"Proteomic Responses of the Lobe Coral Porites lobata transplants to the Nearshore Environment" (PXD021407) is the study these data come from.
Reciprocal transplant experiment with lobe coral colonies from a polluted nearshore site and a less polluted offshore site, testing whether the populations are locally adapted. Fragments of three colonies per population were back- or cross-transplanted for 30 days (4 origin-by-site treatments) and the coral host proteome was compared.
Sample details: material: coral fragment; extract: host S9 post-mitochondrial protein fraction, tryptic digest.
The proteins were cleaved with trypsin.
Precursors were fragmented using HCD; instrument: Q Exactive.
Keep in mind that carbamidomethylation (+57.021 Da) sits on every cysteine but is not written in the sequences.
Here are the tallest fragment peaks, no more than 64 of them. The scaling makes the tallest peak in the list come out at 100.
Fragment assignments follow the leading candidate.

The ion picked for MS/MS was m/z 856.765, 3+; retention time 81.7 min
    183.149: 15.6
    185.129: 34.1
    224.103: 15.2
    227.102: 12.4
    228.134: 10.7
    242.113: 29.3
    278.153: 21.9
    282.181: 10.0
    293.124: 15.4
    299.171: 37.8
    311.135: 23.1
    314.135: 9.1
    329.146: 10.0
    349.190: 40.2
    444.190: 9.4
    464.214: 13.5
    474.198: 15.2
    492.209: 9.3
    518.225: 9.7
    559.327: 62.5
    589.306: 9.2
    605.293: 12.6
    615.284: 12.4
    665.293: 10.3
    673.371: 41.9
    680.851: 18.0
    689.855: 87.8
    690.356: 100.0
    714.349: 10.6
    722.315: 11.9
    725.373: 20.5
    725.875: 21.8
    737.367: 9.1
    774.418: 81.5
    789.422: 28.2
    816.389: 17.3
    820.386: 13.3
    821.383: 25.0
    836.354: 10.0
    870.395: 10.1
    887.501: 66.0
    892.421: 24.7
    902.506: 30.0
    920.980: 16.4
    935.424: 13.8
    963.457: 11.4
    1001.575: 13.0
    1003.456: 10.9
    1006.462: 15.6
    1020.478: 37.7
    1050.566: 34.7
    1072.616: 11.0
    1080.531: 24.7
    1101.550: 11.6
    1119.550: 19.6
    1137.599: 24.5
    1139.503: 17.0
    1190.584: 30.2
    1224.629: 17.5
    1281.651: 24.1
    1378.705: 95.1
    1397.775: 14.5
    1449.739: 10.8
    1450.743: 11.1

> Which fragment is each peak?
185.129,b2
224.103,internal PGS-H2O
227.102,internal PE
228.134,internal IN
242.113,internal PGS
278.153,y2
282.181,internal PIA
299.171,b3
314.135,internal PES
329.146,internal PGSS
349.190,y3
492.209,internal PGSSY
518.225,internal PESGF
559.327,y5
605.293,internal PGSSYL
665.293,internal PESGFF
673.371,y6
680.851,y13-H2O++
689.855,y13++
690.356,y13++ M+1
725.373,y14++
725.875,y14++ M+1
774.418,y7
816.389,b8
887.501,y8
963.457,b9
1003.456,b10-NH3
1020.478,b10
1050.566,y9
1119.550,b11
1137.599,y10
1190.584,b12
1224.629,y11
1281.651,y12
1378.705,y13
1449.739,y14
1450.743,y14 M+1

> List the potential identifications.
AINPESGFFGVAPGSSYLTNPIAMK
Estimated probability: 0.99
Next best: none in contention

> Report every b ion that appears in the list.
b2, b3, b8, b9, b10, b11 and b12.